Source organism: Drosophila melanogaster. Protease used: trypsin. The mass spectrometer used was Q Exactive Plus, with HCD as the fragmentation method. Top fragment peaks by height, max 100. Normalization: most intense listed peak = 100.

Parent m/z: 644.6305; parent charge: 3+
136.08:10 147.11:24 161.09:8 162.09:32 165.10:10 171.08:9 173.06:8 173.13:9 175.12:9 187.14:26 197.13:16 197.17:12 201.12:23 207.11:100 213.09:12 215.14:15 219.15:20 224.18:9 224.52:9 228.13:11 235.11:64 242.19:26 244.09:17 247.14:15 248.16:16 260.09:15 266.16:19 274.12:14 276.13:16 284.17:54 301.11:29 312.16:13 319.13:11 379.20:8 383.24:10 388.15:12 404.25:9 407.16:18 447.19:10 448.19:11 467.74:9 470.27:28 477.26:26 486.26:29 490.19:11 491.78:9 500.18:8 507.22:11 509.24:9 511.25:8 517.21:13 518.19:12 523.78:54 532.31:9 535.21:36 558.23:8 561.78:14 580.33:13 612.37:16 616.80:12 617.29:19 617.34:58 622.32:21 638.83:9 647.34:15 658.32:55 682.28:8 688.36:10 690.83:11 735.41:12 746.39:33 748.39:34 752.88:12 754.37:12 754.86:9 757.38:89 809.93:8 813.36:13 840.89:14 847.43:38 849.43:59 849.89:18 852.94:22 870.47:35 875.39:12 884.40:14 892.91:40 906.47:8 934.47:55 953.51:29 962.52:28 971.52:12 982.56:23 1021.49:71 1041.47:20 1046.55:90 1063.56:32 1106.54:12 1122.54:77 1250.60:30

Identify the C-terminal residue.
Lysine, i.e. K.

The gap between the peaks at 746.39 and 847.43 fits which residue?
Spacing 101.04 -> threonine (T), residue mass 101.05.

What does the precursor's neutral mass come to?
Result 1930.870 Da; calc: (m/z − 1.00728) × 3.

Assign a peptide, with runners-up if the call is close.
FSGDQFQTSSTEFSVHK
Reliability: 99%

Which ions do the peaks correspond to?
mz,ion
147.11,y1
284.17,y2
383.24,y3
470.27,y4
617.34,y5
746.39,y6
847.43,y7
934.47,y8
467.74,y8++
1021.49,y9
511.25,y9++
1122.54,y10
561.78,y10++
1250.60,y11
892.91,y16++
235.11,b2
407.16,b4
535.21,b5
682.28,b6
266.16,y2-H2O
616.80,y11-H2O++
617.29,y11-NH3++
754.37,y13-H2O++
754.86,y13-NH3++
274.12,b3-H2O
517.21,b5-H2O
518.19,b5-NH3
207.11,a2
507.22,a5
260.09,int(SGD)
301.11,int(GDQ)
388.15,int(SGDQ)
448.19,int(GDQF)